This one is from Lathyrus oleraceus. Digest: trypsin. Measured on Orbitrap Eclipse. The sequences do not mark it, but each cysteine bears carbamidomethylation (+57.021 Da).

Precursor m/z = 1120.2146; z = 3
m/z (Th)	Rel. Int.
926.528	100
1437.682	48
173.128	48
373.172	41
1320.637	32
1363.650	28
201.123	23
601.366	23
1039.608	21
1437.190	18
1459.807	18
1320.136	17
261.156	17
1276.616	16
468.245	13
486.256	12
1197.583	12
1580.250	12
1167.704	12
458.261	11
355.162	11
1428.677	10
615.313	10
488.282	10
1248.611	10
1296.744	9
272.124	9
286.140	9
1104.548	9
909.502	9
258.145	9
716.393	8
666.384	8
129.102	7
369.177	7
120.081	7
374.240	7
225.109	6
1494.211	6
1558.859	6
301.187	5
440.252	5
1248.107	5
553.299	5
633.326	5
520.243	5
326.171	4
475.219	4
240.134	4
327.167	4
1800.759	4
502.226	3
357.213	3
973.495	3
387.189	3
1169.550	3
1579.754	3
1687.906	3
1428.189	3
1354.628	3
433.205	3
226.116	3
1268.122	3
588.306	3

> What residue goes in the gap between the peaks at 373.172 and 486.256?
The distance between the peaks is 113.084, which fits the residue mass of leucine or isoleucine (L/I), 113.084.

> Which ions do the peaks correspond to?
261.156 is y(2), 374.240 is y(3), 488.282 is y(4), 601.366 is y(5), 301.187 is y(5) 2+, 716.393 is y(6), 926.528 is y(8), 1039.608 is y(9), 1167.704 is y(10), 1296.744 is y(11), 1459.807 is y(12), 1558.859 is y(13), 1687.906 is y(14), 973.495 is y(16) 2+, 1104.548 is y(18) 2+, 1197.583 is y(20) 2+, 1248.107 is y(21) 2+, 1276.616 is y(22) 2+, 1320.136 is y(23) 2+, 1363.650 is y(24) 2+, 1437.190 is y(25) 2+, 1579.754 is y(28) 2+, 201.123 is b(2), 258.145 is b(3), 373.172 is b(4), 486.256 is b(5), 633.326 is b(6), 1800.759 is b(17), 129.102 is y(1)-H2O, 357.213 is y(3)-NH3, 909.502 is y(8)-NH3, 1268.122 is y(22)-NH3 2+, 1354.628 is y(24)-H2O 2+, 1428.189 is y(25)-H2O 2+, 1428.677 is y(25)-NH3 2+, 240.134 is b(3)-H2O, 355.162 is b(4)-H2O, 468.245 is b(5)-H2O, 615.313 is b(6)-H2O, 173.128 is a(2), 458.261 is a(5), 272.124 is VGD internal, 286.140 is GDI internal, 326.171 is PLD internal, 433.205 is GDIF internal, 553.299 is PLDLN internal, 666.384 is PLDLNI internal, 120.081 is imm(F), 1248.611 is y(21) 2+ isotope, 1320.637 is y(23) 2+ isotope, 1437.682 is y(25) 2+ isotope, 1580.250 is y(28) 2+ isotope

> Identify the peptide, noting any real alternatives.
{"TVGDIFSSGTGEFDEEEVYEKIPLDLNINK": 0.99}

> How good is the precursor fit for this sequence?
m/z calculated: 1120.2119. Resulting error: +2.4 ppm.

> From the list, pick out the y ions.
y2, y3, y4, y5, y6, y8, y9, y10, y11, y12, y13, y14, y16, y18, y20, y21, y22, y23, y24, y25 and y28.

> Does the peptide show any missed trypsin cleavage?
The sequence shows 1: after K21.

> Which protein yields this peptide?
Protein TIC110, chloroplastic (TIC110, O24303, Pisum sativum), residues 854 to 883 (other genes whose proteins hold it: 1).